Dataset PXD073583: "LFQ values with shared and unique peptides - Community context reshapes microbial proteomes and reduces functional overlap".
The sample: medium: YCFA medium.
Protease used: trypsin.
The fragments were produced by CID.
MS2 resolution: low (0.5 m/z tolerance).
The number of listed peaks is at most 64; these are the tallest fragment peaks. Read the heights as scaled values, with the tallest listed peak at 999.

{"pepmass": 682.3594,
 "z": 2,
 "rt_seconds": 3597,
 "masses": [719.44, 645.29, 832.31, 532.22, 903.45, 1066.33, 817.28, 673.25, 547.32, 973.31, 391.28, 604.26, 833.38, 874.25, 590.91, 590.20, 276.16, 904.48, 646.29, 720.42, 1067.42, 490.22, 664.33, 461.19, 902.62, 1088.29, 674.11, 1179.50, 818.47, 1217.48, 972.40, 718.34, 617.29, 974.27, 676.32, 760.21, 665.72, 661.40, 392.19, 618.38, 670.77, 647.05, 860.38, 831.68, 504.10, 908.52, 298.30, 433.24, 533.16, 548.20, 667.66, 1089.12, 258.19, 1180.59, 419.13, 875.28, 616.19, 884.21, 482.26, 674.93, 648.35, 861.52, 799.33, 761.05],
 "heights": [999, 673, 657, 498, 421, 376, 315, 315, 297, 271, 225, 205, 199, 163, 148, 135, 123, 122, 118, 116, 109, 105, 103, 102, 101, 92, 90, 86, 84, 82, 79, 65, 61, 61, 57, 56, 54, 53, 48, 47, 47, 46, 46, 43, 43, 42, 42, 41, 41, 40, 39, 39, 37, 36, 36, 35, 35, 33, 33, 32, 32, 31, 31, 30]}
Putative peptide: ALLYAIN[Deamidated]GGVDEK (confidence 99%)
Modifications: deamidation on N7
Elemental formula: C61H98N14O21
Calculated monoisotopic mass: 1362.7031 Da
Intensity explained: 85%
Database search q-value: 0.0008
Source protein: Formate acetyltransferase (SAMN02745229_02783, A0A1M5ZWD1)
Position in protein: 443-455
Organism: Butyrivibrio fibrisolvens
Order not shown by the fragments: A1-L2
Fragment ions:
258.19,y2-H2O
276.16,y2
298.30,b3
391.28,y3
392.19,y3 isotope
433.24,a4
461.19,b4
490.22,y4
504.10,a5
532.22,b5
533.16,b5 isotope
547.32,y5
548.20,y5 isotope
590.20,y11(2+)
604.26,y6
617.29,a6
645.29,b6
646.29,b6 isotope
673.25,precursor-H2O(2+)
719.44,y7
720.42,y7 isotope
760.21,b7
761.05,b7 isotope
799.33,b8-H2O
817.28,b8
818.47,b8 isotope
832.31,y8
833.38,y8 isotope
874.25,b9
875.28,b9 isotope
903.45,y9
904.48,y9 isotope
973.31,b10
974.27,b10 isotope
1066.33,y10
1067.42,y10 isotope
1088.29,b11
1089.12,b11 isotope
1179.50,y11
1180.59,y11 isotope
1217.48,b12